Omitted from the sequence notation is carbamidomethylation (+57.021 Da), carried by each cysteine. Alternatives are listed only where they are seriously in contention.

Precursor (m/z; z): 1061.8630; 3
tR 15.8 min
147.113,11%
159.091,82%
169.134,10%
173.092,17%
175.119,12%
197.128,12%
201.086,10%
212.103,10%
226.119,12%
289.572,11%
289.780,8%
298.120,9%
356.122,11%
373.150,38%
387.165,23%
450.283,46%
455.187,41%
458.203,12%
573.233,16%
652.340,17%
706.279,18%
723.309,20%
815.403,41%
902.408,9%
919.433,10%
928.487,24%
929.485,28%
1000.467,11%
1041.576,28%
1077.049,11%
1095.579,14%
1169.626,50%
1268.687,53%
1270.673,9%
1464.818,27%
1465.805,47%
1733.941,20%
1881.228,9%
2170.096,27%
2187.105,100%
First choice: AEWADIDPVPQNDGPNPVVQIIYSDKFR
Confidence: secure
Elemental formula: C144H215N37O45
Theoretical neutral mass: 3182.5673 Da
Precursor error: -0.0 ppm
Share of listed intensity explained: 76%
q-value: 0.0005
Order not shown by the fragments: A1-E2, I6-V9, P10-N16, P17-V18, S24-D25, K26-F27
Peak labels: y1 at 175.119, y3 at 450.283, y5 at 652.340, y6 at 815.403, y7 at 928.487, y8 at 1041.576, y9 at 1169.626, y10 at 1268.687, y12 at 1464.818, y19 at 2187.105, b2 at 201.086, b3 at 387.165, b4 at 458.203, b5 at 573.233, y19-NH3 at 2170.096, a2 at 173.092, int(PV-CO) at 169.134, int(PV) at 197.128, int(PN) at 212.103, int(PQ) at 226.119, int(WAD) at 373.150, int(PQND) at 455.187, W immonium at 159.091, y7 isotope at 929.485

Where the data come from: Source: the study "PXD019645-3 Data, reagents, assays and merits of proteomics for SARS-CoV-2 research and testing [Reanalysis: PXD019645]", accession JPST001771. Recorded for this sample: material: cells. Digestion was done with trypsin. These spectra were measured on Orbitrap Fusion Lumos.